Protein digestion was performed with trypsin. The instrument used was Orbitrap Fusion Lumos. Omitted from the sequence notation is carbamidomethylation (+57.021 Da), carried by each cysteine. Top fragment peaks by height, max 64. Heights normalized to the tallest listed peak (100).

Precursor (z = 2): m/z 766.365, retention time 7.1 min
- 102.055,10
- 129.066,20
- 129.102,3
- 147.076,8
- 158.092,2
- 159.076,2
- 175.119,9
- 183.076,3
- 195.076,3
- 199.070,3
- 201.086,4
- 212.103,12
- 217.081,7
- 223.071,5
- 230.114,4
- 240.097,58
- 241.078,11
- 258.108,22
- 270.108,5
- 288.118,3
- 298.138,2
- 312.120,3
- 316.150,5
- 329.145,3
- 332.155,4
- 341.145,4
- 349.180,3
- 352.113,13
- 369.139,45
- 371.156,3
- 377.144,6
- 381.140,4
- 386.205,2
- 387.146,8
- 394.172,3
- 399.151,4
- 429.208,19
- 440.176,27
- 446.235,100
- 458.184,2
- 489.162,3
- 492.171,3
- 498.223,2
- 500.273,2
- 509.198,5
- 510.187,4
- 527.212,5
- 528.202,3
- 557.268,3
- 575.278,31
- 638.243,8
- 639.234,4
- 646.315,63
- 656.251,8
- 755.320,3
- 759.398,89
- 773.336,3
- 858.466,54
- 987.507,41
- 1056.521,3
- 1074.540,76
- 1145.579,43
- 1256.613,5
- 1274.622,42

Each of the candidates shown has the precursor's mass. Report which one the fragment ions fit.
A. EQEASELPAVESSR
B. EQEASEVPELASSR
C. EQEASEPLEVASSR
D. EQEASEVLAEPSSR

D; EQEASEVLAEPSSR. b and y ions matched to peaks: 10 for A, 12 for B, 10 for C and 14 for D.

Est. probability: 99%
Identified fragments:
a1: 102.055
y1-NH3: 158.092
int AS: 159.076
y1: 175.119
int EA-H2O: 183.076
int SE-H2O: 199.070
int EA: 201.086
int SE: 217.081
a2: 230.114
b2-H2O: 240.097
b2-NH3: 241.078
b2: 258.108
int EAS-H2O: 270.108
int EAS: 288.118
int AEP: 298.138
int SEV: 316.150
int QEA: 329.145
y3-NH3: 332.155
y3: 349.180
b3-H2O: 369.139
y4-NH3: 429.208
b4-H2O: 440.176
y4: 446.235
b4: 458.184
b5-H2O: 527.212
y5-H2O: 557.268
y5: 575.278
y6: 646.315
b6-H2O: 656.251
b7-H2O: 755.320
y7: 759.398
b7: 773.336
y8: 858.466
y9: 987.507
y10-H2O: 1056.521
y10: 1074.540
y11: 1145.579
y12-H2O: 1256.613
y12: 1274.622